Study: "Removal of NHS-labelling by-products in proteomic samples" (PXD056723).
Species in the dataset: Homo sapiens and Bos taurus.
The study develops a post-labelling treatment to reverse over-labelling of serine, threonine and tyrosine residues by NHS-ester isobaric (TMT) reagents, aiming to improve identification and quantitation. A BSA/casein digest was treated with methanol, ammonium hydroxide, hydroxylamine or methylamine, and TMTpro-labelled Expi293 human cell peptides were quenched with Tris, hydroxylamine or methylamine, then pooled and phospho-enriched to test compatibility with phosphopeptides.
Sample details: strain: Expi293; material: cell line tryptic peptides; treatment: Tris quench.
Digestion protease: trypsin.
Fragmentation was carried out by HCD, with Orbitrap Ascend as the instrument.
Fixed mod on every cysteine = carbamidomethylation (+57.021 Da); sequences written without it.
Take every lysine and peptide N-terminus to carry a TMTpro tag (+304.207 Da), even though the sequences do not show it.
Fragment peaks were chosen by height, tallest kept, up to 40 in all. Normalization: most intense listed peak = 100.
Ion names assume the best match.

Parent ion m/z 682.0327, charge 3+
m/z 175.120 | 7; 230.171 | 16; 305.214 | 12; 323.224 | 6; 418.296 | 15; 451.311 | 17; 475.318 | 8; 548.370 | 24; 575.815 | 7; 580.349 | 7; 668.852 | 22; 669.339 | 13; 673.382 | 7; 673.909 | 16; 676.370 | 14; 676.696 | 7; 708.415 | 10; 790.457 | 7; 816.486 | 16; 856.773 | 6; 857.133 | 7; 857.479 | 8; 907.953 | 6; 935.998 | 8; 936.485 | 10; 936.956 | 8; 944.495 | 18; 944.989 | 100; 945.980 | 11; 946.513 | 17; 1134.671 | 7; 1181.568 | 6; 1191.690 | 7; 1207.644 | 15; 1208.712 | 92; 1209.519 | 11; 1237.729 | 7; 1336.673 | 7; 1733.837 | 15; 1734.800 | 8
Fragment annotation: y1 451.31, y2 580.35, y3 708.42, b7(2+) 575.82, b9 1336.67, b9(2+) 668.85, b3-18 673.38, p-17(3+) 676.37, intact tag 305.21
Peptide matches: {"TRELQSMADQEK": "90%"}
Elemental formula: C73[13C]14H148N20[15N]4O29S
Share of listed intensity explained: 17%
Cleavages seen: 4 of 11
Residues the ladder does not order: T1-M7, A8-D9